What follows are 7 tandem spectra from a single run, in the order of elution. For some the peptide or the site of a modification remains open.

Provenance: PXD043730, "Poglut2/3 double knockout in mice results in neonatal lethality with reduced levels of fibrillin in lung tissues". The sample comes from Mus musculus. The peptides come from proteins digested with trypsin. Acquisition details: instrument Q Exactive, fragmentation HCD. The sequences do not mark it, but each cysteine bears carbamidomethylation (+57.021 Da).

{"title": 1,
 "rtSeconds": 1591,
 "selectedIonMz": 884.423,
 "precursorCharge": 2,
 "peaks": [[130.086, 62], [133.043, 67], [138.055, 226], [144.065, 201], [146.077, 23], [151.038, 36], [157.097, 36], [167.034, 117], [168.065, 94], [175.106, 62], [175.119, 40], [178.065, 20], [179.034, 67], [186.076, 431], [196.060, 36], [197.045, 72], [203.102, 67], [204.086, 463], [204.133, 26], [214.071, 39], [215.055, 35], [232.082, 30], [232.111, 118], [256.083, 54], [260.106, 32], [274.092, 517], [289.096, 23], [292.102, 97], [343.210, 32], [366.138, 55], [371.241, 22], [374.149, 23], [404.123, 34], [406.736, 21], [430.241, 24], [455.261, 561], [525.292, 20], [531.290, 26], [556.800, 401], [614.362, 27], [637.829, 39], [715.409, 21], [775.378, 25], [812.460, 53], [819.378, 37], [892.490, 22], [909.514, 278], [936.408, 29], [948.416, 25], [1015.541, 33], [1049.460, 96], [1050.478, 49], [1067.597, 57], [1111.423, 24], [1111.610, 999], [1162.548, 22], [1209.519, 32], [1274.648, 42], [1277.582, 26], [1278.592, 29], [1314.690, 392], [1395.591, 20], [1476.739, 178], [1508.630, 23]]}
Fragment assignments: HexNAc fragment oxonium at 138.06 | HexNAc fragment oxonium at 144.07 | HexNAc-2H2O oxonium at 168.07 | a2 at 175.11 | y1 at 175.12 | HexNAc-H2O oxonium at 186.08 | b2 at 203.10 | HexNAc oxonium at 204.09 | NeuAc-H2O oxonium at 274.09 | NeuAc oxonium at 292.10 | HexHexNAc oxonium at 366.14 | y3 at 371.24 | y8++ at 406.74 | y9++ at 455.26 | y6 at 614.36 | y7 at 715.41 | y8 at 812.46 | y9-NH3 at 892.49 | y9 at 909.51 | Y0 at 1111.61 | Y1 at 1314.69
Top hit: TTPPTAATPVR and O-linked sugar of composition HexNAc1Hex1NeuAc1 (+656.228 Da), position not fixed by the fragments [90%]

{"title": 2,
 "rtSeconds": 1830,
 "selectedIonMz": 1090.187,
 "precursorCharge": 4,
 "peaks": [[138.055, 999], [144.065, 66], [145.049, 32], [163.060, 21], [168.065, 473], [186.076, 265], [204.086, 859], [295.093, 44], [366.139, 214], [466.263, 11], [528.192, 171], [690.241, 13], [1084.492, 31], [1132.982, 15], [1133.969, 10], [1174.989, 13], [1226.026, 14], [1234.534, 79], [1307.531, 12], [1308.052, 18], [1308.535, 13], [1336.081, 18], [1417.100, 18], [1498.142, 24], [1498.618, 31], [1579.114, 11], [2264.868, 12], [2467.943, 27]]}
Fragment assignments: nothing assigned
Top hit: unknown

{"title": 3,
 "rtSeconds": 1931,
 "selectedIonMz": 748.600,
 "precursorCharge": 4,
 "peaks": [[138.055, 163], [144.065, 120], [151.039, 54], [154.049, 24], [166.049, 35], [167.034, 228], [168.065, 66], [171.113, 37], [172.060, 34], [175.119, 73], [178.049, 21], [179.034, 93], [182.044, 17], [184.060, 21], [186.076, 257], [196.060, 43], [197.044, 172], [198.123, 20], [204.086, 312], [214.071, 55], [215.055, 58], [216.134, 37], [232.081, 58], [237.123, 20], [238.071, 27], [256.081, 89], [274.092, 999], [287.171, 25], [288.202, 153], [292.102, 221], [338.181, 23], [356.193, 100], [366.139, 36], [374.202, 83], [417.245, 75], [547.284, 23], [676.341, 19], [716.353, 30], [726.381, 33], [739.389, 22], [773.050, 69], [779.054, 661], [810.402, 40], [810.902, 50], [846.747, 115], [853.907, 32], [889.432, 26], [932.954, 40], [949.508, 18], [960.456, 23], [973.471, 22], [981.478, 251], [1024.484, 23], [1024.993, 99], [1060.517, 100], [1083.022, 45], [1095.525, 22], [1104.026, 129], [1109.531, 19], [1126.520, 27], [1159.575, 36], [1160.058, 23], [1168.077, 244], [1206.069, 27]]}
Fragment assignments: HexNAc fragment oxonium at 138.06 | HexNAc fragment oxonium at 144.07 | HexNAc-2H2O oxonium at 168.07 | y1 at 175.12 | HexNAc-H2O oxonium at 186.08 | b2-H2O at 198.12 | HexNAc oxonium at 204.09 | b2 at 216.13 | NeuAc-H2O oxonium at 274.09 | b3 at 287.17 | y2 at 288.20 | NeuAc oxonium at 292.10 | b4-H2O at 356.19 | HexHexNAc oxonium at 366.14 | b4 at 374.20 | y3 at 417.25 | b8 at 716.35 | Y0+++ at 779.05 | y13++ at 810.40 | y13++ 13C at 810.90 | Y1+++ at 846.75 | y14++ at 853.91 | y15++ at 889.43 | y16++ at 932.95 | y17++ at 981.48 | b19++ at 1024.48 | y18++ at 1024.99 | y19++ at 1060.52 | y20-NH3++ at 1095.53 | y20++ at 1104.03 | Y0++ at 1168.08
Top hit: KSASPSASPVVCYQANRDELR with O-linked sugar of composition HexNAc1Hex1NeuAc1 (+656.228 Da) (unlocalised) [90%]

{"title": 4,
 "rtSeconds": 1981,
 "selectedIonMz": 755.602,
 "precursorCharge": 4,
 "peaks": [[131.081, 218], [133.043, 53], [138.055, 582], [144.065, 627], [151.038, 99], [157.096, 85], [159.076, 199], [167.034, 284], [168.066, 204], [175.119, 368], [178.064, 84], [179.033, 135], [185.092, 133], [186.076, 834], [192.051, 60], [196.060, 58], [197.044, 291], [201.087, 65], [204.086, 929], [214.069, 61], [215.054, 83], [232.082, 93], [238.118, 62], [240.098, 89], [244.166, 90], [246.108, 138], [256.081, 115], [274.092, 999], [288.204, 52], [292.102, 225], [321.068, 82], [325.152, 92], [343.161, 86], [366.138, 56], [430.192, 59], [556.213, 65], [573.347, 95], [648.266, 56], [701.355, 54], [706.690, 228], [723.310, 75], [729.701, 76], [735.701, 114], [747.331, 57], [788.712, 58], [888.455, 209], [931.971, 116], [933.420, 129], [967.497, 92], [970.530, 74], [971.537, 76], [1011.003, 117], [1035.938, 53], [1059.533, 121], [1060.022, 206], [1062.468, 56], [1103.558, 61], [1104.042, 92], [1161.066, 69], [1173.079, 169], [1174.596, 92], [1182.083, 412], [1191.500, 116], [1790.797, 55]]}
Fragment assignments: a2 at 131.08 | imm(C(cam)) at 133.04 | HexNAc fragment oxonium at 138.06 | HexNAc fragment oxonium at 144.07 | internal SP-CO at 157.10 | b2 at 159.08 | HexNAc-2H2O oxonium at 168.07 | y1 at 175.12 | internal SP at 185.09 | HexNAc-H2O oxonium at 186.08 | HexNAc oxonium at 204.09 | b3 at 246.11 | NeuAc-H2O oxonium at 274.09 | NeuAc oxonium at 292.10 | b4-H2O at 325.15 | b4 at 343.16 | HexHexNAc oxonium at 366.14 | b5 at 430.19 | y4 at 573.35 | y18+++ at 706.69 | y19+++ at 735.70 | y14++ at 888.46 | y15++ at 931.97 | y16++ at 967.50 | y17++ at 1011.00 | y18++ at 1059.53 | Y0++ at 1182.08 | b17 at 1790.80
Top hit: SASPSASPVVCYQANRDELRR with O-linked sugar of composition HexNAc1Hex1NeuAc1 (+656.228 Da) (unlocalised) [90%]

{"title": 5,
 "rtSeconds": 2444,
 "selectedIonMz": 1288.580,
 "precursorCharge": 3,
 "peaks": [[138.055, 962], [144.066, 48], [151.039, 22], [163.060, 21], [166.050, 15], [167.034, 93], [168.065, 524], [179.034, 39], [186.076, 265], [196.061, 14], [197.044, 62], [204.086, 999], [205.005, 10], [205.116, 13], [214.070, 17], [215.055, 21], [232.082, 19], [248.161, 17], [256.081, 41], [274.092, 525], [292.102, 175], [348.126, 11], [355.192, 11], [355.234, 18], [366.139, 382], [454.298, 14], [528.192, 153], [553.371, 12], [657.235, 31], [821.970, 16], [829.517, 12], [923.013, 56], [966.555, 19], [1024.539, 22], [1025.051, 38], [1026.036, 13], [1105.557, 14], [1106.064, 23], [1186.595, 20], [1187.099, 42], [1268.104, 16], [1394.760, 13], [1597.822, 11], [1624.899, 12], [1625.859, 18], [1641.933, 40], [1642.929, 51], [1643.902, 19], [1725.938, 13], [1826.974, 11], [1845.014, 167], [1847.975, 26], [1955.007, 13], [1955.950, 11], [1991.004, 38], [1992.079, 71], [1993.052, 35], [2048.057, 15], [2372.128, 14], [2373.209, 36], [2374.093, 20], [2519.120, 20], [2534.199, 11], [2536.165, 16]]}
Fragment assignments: HexNAc fragment oxonium at 138.06 | HexNAc fragment oxonium at 144.07 | HexNAc-2H2O oxonium at 168.07 | HexNAc-H2O oxonium at 186.08 | HexNAc oxonium at 204.09 | y2 at 248.16 | NeuAc-H2O oxonium at 274.09 | NeuAc oxonium at 292.10 | b3 at 355.23 | HexHexNAc oxonium at 366.14 | b4 at 454.30 | Hex2HexNAc oxonium at 528.19 | b5 at 553.37 | HexHexNAcNeuAc oxonium at 657.24 | b7 at 829.52 | Y1++ at 923.01 | Y4++ at 1186.60 | Y4++ 13C at 1187.10 | Y0 at 1641.93 | Y0 13C at 1642.93 | Y1 at 1845.01
Top hit: LLQVVYLHSNNITK carrying about 2222 Da of N-glycan of unsettled composition [90%]

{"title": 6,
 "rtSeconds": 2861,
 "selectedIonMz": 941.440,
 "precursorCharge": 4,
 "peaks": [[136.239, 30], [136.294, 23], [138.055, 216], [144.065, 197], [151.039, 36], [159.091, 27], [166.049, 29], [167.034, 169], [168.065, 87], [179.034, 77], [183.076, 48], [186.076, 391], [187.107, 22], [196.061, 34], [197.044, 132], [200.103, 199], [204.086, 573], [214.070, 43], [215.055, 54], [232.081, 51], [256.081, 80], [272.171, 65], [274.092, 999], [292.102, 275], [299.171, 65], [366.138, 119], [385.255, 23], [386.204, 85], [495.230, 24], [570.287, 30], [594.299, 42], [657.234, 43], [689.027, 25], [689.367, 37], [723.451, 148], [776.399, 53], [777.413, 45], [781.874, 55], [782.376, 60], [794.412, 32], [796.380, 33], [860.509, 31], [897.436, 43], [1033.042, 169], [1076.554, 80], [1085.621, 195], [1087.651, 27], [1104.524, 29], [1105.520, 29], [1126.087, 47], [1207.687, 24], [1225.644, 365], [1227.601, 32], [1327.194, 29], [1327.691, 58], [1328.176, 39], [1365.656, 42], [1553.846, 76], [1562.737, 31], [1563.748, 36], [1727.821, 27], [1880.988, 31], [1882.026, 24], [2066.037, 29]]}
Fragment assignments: HexNAc fragment oxonium at 138.06 | HexNAc fragment oxonium at 144.07 | HexNAc-2H2O oxonium at 168.07 | b2-NH3 at 183.08 | HexNAc-H2O oxonium at 186.08 | internal VS at 187.11 | b2 at 200.10 | HexNAc oxonium at 204.09 | y2 at 272.17 | NeuAc-H2O oxonium at 274.09 | NeuAc oxonium at 292.10 | b3 at 299.17 | HexHexNAc oxonium at 366.14 | y3 at 385.26 | b4 at 386.20 | b6 at 570.29 | HexHexNAcNeuAc oxonium at 657.23 | y18+++ at 689.03 | y18+++ 13C at 689.37 | y6 at 723.45 | b8 at 796.38 | y7 at 860.51 | b9 at 897.44 | y18++ at 1033.04 | y19++ at 1076.55 | y9 at 1085.62 | b11-H2O at 1105.52 | y20++ at 1126.09 | Y0++ at 1225.64 | b13 at 1365.66 | y13 at 1553.85 | b16 at 1727.82 | y16 at 1880.99 | b19 at 2066.04
Top hit: AQVSPSPETPEEIPQHPQLLPR + O-linked sugar of composition HexNAc2Hex2NeuAc2 (+1312.455 Da) (site open) [90%]

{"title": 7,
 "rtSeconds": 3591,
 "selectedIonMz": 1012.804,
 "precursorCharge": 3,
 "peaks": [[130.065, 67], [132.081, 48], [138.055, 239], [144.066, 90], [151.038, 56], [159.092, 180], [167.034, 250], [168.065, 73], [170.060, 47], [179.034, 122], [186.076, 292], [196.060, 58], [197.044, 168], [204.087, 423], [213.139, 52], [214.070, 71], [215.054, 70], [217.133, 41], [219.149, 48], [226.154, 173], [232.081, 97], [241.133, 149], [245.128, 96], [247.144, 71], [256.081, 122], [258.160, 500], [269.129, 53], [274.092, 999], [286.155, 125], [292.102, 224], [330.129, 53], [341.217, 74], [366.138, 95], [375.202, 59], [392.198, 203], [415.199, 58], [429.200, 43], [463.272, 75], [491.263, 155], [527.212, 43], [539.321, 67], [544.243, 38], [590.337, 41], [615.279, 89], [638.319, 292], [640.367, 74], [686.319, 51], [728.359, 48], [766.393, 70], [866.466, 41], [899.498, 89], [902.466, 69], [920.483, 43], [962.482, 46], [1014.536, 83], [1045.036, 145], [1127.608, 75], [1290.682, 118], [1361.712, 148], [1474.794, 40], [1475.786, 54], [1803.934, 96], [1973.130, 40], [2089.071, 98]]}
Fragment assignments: HexNAc fragment oxonium at 138.06 | HexNAc fragment oxonium at 144.07 | imm(W) at 159.09 | HexNAc-2H2O oxonium at 168.07 | HexNAc-H2O oxonium at 186.08 | HexNAc oxonium at 204.09 | y2-H2O at 226.15 | a2 at 258.16 | NeuAc-H2O oxonium at 274.09 | b2 at 286.16 | NeuAc oxonium at 292.10 | internal EEA at 330.13 | y3 at 341.22 | HexHexNAc oxonium at 366.14 | b3 at 415.20 | internal VEEA at 429.20 | y5 at 539.32 | b4 at 544.24 | b5 at 615.28 | y6 at 640.37 | b6 at 728.36 | y8 at 899.50 | y16++ at 902.47 | y9 at 1014.54 | Y0++ at 1045.04 | y10 at 1127.61 | y11 at 1290.68 | y12 at 1361.71 | y13 at 1474.79 | y13 13C at 1475.79 | y16 at 1803.93 | Y0 at 2089.07
Top hit: WVEEAIAYLDMKTPTPKP plus O-linked sugar of composition HexNAc1Hex1NeuAc2 (+947.323 Da), site not determined [90%]